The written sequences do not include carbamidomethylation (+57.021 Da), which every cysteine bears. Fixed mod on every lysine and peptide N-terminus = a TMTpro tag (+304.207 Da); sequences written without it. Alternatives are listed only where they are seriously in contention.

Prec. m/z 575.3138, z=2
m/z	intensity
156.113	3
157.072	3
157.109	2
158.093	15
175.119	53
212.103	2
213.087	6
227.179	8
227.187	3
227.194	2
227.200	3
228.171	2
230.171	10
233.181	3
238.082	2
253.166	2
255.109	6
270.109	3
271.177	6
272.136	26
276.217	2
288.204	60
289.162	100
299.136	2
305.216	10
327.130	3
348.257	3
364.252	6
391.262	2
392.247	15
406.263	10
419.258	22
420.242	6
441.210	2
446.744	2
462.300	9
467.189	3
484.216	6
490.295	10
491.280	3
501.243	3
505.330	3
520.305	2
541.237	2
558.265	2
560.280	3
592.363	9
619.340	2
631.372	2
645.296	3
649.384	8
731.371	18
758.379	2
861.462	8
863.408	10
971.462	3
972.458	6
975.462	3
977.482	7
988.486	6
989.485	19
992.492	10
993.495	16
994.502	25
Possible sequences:
  SLSGPDNR (almost certain)
Molecular formula: C41[13C]7H81N13[15N]2O17 | Theoretical neutral mass: 1148.6110 Da | Mass error: +1.7 ppm | Matched intensity: 47% | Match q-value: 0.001 | Species: Rattus norvegicus | Observed mass: 1148.613 Da | Order taken from the database: P5-D6
Matched peaks:
156.113	3	?
157.072	3	?
157.109	2	y1-H2O
158.093	15	y1-NH3
175.119	53	y1
212.103	2	?
213.087	6	PD internal
227.179	8	?
227.187	3	?
227.194	2	?
227.200	3	?
228.171	2	?
230.171	10	?
233.181	3	?
238.082	2	?
253.166	2	?
255.109	6	?
270.109	3	GPD internal
271.177	6	?
272.136	26	y2-NH3
276.217	2	?
288.204	60	?
289.162	100	y2
299.136	2	?
305.216	10	tag ion
327.130	3	PDN internal
348.257	3	?
364.252	6	a1
391.262	2	?
392.247	15	b1
406.263	10	?
419.258	22	?
420.242	6	?
441.210	2	?
446.744	2	?
462.300	9	?
467.189	3	?
484.216	6	y4-NH3
490.295	10	?
491.280	3	?
501.243	3	y4
505.330	3	b2
520.305	2	?
541.237	2	y5-NH3
558.265	2	y5
560.280	3	?
592.363	9	b3
619.340	2	?
631.372	2	b4-H2O
645.296	3	y6
649.384	8	b4
731.371	18	?
758.379	2	y7
861.462	8	b6
863.408	10	?
971.462	3	?
972.458	6	?
975.462	3	?
977.482	7	?
988.486	6	?
989.485	19	?
992.492	10	?
993.495	16	?
994.502	25	?

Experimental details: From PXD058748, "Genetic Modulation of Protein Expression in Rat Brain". Sample source (organism): Rattus norvegicus. The sample: material: whole brain. Digestion: trypsin. Data were collected with HCD fragmentation on Orbitrap Fusion.